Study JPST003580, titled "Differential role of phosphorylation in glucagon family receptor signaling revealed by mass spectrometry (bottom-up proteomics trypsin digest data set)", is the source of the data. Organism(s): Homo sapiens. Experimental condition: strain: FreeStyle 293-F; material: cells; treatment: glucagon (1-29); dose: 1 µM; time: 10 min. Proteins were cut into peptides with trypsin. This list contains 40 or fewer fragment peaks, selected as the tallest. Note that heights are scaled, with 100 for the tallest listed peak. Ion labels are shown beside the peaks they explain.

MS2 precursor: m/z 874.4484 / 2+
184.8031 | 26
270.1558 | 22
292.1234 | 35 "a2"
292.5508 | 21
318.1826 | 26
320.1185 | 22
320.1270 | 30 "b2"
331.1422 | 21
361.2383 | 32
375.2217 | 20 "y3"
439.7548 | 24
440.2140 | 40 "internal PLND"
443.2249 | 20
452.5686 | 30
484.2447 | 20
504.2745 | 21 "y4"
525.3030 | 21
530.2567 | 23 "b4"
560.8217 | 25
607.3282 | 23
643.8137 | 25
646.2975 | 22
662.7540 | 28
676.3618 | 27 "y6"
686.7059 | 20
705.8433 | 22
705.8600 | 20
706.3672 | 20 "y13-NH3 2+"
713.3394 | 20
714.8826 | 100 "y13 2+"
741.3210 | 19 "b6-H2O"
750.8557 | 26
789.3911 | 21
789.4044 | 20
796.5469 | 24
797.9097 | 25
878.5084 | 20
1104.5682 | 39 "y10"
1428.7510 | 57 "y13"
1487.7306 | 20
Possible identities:
1. (+57.02)-DFPLNDLLSATELDK [0.35]
Neutral mass: 1746.882 Da